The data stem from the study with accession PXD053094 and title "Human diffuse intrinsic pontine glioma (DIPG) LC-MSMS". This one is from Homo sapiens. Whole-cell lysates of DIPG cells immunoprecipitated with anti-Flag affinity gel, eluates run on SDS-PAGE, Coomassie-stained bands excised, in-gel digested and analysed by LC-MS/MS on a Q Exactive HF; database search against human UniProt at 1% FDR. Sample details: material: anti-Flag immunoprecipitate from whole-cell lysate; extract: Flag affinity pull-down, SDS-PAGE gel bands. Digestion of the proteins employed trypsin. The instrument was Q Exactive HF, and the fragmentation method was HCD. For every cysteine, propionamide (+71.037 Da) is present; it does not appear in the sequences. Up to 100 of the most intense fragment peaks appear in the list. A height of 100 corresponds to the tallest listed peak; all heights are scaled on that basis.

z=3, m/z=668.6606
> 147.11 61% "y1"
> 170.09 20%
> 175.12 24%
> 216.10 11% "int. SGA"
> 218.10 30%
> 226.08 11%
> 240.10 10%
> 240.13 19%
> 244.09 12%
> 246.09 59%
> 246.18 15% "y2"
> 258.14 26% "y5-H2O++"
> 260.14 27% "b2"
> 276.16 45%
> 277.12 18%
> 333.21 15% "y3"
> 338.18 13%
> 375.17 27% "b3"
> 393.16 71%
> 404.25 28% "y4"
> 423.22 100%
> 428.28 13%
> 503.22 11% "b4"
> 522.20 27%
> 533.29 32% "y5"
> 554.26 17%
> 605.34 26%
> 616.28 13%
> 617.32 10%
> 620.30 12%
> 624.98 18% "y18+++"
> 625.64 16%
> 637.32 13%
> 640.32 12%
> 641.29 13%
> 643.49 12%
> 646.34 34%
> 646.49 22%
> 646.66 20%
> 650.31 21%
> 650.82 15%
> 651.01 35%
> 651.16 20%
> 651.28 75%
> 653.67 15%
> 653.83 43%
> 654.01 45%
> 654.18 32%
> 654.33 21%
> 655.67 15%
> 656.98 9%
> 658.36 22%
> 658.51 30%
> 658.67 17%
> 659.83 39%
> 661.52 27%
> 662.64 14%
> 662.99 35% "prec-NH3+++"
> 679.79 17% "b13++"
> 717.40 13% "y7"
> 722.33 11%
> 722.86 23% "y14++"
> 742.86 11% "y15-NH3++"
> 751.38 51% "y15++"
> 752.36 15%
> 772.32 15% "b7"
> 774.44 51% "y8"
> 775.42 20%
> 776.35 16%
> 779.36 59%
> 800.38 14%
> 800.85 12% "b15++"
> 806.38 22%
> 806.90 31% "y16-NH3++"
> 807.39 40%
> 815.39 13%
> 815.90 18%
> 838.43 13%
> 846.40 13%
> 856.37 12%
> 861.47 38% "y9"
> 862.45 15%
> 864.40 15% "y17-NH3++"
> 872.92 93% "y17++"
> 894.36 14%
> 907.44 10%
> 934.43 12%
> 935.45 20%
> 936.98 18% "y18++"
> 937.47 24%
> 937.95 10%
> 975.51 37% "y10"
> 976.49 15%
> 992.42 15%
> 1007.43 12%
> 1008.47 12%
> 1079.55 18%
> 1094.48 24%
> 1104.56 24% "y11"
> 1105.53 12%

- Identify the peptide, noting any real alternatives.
  MKDQGPDKENSGAIEASVK, 0.99